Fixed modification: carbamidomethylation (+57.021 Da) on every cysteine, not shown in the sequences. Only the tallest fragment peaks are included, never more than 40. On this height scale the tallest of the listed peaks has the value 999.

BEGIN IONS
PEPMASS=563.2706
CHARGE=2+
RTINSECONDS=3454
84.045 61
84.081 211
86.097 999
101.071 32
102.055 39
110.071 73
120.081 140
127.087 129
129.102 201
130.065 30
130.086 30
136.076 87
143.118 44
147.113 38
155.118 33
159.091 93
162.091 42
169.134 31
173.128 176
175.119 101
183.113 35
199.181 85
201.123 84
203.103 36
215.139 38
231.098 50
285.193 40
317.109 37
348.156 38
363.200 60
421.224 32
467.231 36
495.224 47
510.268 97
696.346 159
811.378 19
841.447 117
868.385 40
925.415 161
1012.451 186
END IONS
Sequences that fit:
- LSGGDWFTSR: 99%
Theoretical neutral mass: 1124.5251 Da | Precursor mass error: +1.4 ppm | Intensity explained: 60% | Cleavages seen: 8 of 9 | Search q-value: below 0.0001 | From protein: Phosphatase PP2A regulatory subunit A/Splicing factor 3B subunit 1-like HEAT repeat domain-containing protein (DPMN_058194, A0A9D4C1Q3) | Residues: 177-186 | Neutral mass: 1124.527 Da | Residues whose order the peaks leave open: T8-S9
Fragment annotation:
| m/z | ion |
|---|---|
| 86.097 | immonium L/I |
| 1012.451 | y9 |
| 173.128 | a2 |
| 925.415 | y8 |
| 696.346 | y5 |
| 120.081 | immonium F |
| 175.119 | y1 |
| 510.268 | y4 |
| 159.091 | immonium W |
| 201.123 | b2 |
| 363.200 | y3 |
| 868.385 | y7 |
| 317.109 | internal SGGD |
| 183.113 | b2-H2O |
| 811.378 | y6 |

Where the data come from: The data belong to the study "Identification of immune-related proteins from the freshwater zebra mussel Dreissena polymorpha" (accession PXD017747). Derived from Dreissena polymorpha. Digestion protease: trypsin. MS instrument: Q Exactive HF.